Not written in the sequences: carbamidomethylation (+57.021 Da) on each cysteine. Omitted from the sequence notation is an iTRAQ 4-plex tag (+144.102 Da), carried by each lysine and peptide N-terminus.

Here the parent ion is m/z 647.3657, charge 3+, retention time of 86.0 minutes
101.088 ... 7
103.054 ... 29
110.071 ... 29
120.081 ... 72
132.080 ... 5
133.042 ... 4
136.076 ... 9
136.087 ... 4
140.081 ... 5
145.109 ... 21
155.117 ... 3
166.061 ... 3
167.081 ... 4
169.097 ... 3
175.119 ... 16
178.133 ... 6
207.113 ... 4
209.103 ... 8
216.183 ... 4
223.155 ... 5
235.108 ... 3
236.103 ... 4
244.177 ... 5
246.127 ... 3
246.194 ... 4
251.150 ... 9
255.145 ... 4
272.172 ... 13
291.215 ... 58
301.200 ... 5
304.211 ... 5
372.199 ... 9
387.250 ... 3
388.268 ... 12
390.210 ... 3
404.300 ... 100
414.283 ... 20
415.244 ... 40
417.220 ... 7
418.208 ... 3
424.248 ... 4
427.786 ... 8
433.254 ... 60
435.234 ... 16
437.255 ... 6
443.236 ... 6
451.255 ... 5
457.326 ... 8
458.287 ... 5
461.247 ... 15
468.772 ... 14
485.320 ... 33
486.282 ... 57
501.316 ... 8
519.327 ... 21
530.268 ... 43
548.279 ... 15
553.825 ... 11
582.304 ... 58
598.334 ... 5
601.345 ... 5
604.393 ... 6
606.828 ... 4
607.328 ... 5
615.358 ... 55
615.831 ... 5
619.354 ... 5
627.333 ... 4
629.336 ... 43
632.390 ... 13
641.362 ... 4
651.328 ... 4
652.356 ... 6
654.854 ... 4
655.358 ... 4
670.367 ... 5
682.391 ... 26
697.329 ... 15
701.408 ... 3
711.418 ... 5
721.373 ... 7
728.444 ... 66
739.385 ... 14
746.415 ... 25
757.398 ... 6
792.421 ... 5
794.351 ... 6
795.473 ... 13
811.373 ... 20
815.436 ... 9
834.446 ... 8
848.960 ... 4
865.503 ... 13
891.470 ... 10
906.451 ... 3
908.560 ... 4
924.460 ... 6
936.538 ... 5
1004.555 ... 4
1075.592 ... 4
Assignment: AAQAPSSFQLLYDLK, 99%
Chemical formula: C84[13C]6H142N20[15N]2O25; Monoisotopic mass: 1939.0658 Da; Backbone bonds with an ion: 10 of 14; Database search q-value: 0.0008; Taxon: Homo sapiens; Neutral mass: 1939.075 Da
What each peak is:
immonium F 120.081
immonium Y 136.076
tag ion 145.109
y1 291.215
a3 387.250
y2 404.300
b3 415.244
a4 458.287
b4 486.282
y3-H2O 501.316
y3 519.327
precursor-H2O(3+) 641.362
b6-H2O 652.356
b6 670.367
y4 682.391
b7-H2O 739.385
b7 757.398
y5 795.473
y6 908.560

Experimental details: Organism of origin: Homo sapiens. Sample conditions: material: brain vessel tissue; groups in itraq mix: control and three intracranial aneurysm subgroups (pooled). Enzyme: trypsin. Spectra were recorded on LTQ Orbitrap using HCD fragmentation.